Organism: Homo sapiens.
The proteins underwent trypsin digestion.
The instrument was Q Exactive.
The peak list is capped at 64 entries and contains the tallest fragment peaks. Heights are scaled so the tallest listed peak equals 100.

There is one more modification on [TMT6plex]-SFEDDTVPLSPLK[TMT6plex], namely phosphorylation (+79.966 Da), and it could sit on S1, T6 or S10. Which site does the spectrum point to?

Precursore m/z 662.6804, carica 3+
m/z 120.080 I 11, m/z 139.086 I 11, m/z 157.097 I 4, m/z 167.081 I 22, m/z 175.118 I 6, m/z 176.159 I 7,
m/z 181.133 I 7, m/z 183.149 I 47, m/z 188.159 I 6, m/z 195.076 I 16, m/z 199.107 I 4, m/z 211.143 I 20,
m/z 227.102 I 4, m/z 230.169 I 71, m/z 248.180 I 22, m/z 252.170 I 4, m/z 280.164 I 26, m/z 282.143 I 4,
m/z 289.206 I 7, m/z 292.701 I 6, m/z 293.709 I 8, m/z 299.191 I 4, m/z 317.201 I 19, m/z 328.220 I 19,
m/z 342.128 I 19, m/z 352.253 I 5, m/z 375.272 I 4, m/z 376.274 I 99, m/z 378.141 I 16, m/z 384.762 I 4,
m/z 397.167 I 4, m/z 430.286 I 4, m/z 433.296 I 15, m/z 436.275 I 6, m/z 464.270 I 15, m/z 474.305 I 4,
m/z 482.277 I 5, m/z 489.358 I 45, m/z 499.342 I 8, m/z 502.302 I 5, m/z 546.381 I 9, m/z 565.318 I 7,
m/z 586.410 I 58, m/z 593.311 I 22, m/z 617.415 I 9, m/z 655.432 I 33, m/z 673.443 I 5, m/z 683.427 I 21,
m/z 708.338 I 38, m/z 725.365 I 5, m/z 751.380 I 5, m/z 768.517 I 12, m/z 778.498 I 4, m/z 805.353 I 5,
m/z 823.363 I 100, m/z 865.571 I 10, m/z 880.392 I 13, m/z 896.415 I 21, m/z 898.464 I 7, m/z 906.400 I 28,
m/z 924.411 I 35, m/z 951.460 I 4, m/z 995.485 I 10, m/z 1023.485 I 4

So it is S10: [TMT6plex]-SFEDDTVPLS[Phospho]PLK[TMT6plex]. A fit to y6++ at 482.277, b6+ at 924.411 and b7+ at 1023.485 is obtained with S10 and not with T6. Ion(s) b4+ at 708.338, b5+ at 823.363 and b6+ at 924.411: match for S10, no match for S1.

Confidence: confident, 99%
Assigned peaks:
ion	m/z
Imm-F	120.08
internal PL-CO	183.15
internal PL	211.14
cleaved tag	230.17
a1+	289.21
y3++	293.71
b1+	317.20
y4-H3PO4++	328.22
y1+	376.27
internal PLS[Phospho]	378.14
y5-H3PO4++	384.76
a2+	436.28
b2+	464.27
y6++	482.28
y2+	489.36
a3+	565.32
y3+	586.41
b3+	593.31
y4-H3PO4+	655.43
b4+	708.34
y5-H3PO4+	768.52
b5-H2O+	805.35
b5+	823.36
y6-H3PO4+	865.57
a6+	896.42
b6-H2O+	906.40
b6+	924.41
a7+	995.49
b7+	1023.49